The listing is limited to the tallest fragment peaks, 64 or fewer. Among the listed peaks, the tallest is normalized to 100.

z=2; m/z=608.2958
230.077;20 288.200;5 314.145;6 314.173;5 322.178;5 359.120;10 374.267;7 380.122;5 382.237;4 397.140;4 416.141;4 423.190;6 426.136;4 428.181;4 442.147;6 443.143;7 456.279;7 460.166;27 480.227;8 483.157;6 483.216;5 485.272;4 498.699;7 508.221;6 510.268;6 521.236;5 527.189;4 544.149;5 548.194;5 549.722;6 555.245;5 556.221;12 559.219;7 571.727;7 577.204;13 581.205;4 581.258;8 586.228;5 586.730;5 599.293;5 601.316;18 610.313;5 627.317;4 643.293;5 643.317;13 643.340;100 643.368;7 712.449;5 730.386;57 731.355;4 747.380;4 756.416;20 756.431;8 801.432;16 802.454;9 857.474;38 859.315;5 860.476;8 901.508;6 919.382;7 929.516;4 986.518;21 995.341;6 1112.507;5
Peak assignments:
| m/z | ion |
|---|---|
| 643.340 | y5 |
| 322.178 | y5^2 |
| 756.431 | y6 |
| 857.474 | y7 |
| 986.518 | y8 |
| 230.077 | b2 |
| 359.120 | b3 |
| 460.166 | b4 |
| 443.143 | b4-NH3 |
| 555.245 | b5-H2O |
| 556.221 | b5-NH3 |
| 599.293 | p-H2O^2 |
Top hit: NDETLPLEER (75%)

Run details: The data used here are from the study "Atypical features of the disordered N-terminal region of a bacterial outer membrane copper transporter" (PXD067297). Sample species: Caulobacter vibrioides NA1000. Sample details: strain: NA1000; medium: PYE. Digestion enzyme: trypsin. The mass spectrometer used for acquisition was timsTOF Pro.